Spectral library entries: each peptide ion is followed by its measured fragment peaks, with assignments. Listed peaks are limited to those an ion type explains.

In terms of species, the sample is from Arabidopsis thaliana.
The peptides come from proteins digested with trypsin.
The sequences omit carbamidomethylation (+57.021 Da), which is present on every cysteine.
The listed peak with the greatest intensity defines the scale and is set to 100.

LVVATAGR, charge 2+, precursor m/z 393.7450
mz[86.0970]=100 imm L/I
mz[185.1650]=60 a2
mz[72.0810]=26 imm V
mz[213.1590]=17 b2
mz[574.3240]=12 y6
mz[175.1190]=8 y1
mz[475.2610]=6 y5
mz[232.1390]=5 y2
mz[404.2240]=4 y4
mz[270.1800]=2 int. VVA
mz[171.1130]=2 int. VA
mz[143.1180]=2 int. VA-CO
mz[158.0920]=2 y1-NH3
mz[112.0870]=2 imm R-NH3
Probability: 99%

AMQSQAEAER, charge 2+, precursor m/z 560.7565
mz[790.3660]=100 y7
mz[175.0900]=98 a2
mz[101.0710]=63 imm Q
mz[575.2760]=60 y5
mz[918.4250]=55 y8
mz[175.1190]=39 y1
mz[450.7140]=39 y8-H2O++
mz[703.3370]=39 y6
mz[84.0450]=33 imm E-H2O
mz[203.0850]=32 b2
Probability: 99%

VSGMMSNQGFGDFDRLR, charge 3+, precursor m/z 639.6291
mz[159.1120]=100 a2
mz[909.4040]=63 y16++
mz[865.8880]=52 y15++
mz[771.8560]=40 y13++
mz[187.1070]=39 b2
mz[706.3310]=32 y12++
mz[226.1170]=15 b3-H2O
mz[444.3030]=14 y3
mz[244.1280]=13 b3
mz[175.1180]=10 y1
mz[276.1000]=9 int. SGM
mz[662.8180]=8 y11++
mz[202.0810]=7 int. SN
mz[541.7730]=6 y9++
mz[1065.5081]=5 y9-NH3
mz[837.3730]=5 y14++
mz[353.7010]=5 y5++
mz[900.8960]=4 y16-NH3++
mz[288.2040]=4 y2
mz[189.0700]=4 int. GM
mz[689.3740]=4 y5-NH3
mz[347.1720]=4 a4
mz[169.0960]=4 b2-H2O
mz[861.4060]=4 y7-NH3
mz[375.1690]=3 b4
Probability: 99%

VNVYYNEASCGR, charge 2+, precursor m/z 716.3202
mz[214.1180]=100 b2
mz[956.3830]=67 y8
mz[1119.4470]=64 y9
mz[313.1860]=43 b3
mz[793.3220]=41 y7
mz[197.0920]=15 b2-NH3
mz[136.0750]=15 imm Y
mz[679.2800]=15 y6
mz[479.2000]=14 y4
mz[550.2380]=12 y5
mz[186.1240]=11 a2
mz[327.1340]=7 int. YY
Probability: 99%